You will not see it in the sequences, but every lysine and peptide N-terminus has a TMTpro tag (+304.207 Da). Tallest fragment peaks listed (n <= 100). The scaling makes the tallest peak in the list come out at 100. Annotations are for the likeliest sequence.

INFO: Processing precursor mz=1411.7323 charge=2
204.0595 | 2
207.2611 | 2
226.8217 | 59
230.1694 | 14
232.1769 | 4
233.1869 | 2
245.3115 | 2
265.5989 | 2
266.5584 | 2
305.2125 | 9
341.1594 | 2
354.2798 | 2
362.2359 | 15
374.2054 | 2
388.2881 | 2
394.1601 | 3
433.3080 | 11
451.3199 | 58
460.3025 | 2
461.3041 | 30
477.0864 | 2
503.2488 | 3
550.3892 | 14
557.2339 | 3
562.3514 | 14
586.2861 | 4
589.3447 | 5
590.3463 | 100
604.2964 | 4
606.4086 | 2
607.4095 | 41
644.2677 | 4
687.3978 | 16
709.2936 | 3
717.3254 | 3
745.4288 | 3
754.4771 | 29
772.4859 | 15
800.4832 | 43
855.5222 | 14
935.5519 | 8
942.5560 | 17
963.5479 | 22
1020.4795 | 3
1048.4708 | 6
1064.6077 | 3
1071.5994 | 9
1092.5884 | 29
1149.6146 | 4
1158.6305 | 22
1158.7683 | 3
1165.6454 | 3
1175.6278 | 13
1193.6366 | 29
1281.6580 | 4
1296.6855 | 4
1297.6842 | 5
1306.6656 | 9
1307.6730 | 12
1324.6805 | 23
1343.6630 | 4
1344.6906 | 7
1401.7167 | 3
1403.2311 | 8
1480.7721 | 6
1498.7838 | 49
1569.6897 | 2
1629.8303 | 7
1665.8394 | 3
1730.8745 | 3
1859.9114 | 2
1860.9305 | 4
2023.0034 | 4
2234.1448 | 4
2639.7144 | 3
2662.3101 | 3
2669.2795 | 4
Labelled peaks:
| m/z | ion |
|---|---|
| 305.2125 | cleaved tag |
| 341.1594 | internal PGW |
| 362.2359 | b1 |
| 374.2054 | internal PIY |
| 394.1601 | internal YET |
| 433.3080 | a2 |
| 451.3199 | y1 |
| 461.3041 | b2 |
| 503.2488 | internal EPIY |
| 550.3892 | y2 |
| 557.2339 | internal PGWSE |
| 562.3514 | a3 |
| 590.3463 | b3 |
| 604.2964 | internal PIYET |
| 607.4095 | y3 |
| 644.2677 | internal PGWSES |
| 687.3978 | b4 |
| 754.4771 | y4 |
| 772.4859 | a5 |
| 800.4832 | b5 |
| 855.5222 | y5 |
| 935.5519 | a6 |
| 942.5560 | y6 |
| 963.5479 | b6 |
| 1071.5994 | y7 |
| 1092.5884 | b7 |
| 1158.6305 | y8 |
| 1165.6454 | a8 |
| 1175.6278 | b8-H2O |
| 1193.6366 | b8 |
| 1296.6855 | a9 |
| 1297.6842 | a9 isotope |
| 1306.6656 | b9-H2O |
| 1307.6730 | b9-H2O isotope |
| 1324.6805 | b9 |
| 1480.7721 | y11-H2O |
| 1498.7838 | y11 |
| 1629.8303 | y12 |
| 1730.8745 | y13 |
| 1859.9114 | y14 |
| 1860.9305 | y14 isotope |
Proposed sequence: GVEPIYETMPGWSESTFGVK [0.99]
Mass error: +0.2 ppm
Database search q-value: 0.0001
Observed mass: 2821.450 Da

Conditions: For digestion, trypsin was used. Instrument | Orbitrap Fusion Lumos.